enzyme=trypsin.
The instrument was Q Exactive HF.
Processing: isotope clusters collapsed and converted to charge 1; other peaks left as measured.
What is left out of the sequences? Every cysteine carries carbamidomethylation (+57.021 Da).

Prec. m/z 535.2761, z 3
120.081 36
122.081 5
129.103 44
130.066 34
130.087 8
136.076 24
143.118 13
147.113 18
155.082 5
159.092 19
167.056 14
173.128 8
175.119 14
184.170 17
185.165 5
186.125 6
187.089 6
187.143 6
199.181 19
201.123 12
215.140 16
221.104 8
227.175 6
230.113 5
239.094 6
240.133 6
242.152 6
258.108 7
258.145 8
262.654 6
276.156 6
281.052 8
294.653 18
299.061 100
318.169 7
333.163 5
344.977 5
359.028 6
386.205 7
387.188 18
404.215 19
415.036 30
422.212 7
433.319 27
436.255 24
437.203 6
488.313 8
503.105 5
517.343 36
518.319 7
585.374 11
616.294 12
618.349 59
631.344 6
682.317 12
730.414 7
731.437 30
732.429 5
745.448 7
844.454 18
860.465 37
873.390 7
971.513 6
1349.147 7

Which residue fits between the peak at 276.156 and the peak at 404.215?
It works out to 128.059, which fits glutamine (Q) (residue mass 128.059).

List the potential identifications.
M(ox)KGPWQELTLQEK
Certainty: 0.99
Competing matches: -

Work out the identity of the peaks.
y1-H2O: 129.103
y2-NH3^2: 130.066
y1-NH3: 130.087
y1: 147.113
Imm-W: 159.092
y2-H2O: 258.145
y2: 276.156
b3: 333.163
y3-H2O: 386.205
y3-NH3: 387.188
y3: 404.215
b7^2: 437.203
b5: 616.294
y5: 618.349
y6: 731.437
y7: 860.465
b7: 873.390
y8-NH3: 971.513

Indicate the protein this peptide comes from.
Cytochrome c oxidase polypeptide V (VDGE_10014, A0A444RYL1), residues 108 to 120 (other genes whose proteins hold it: 1).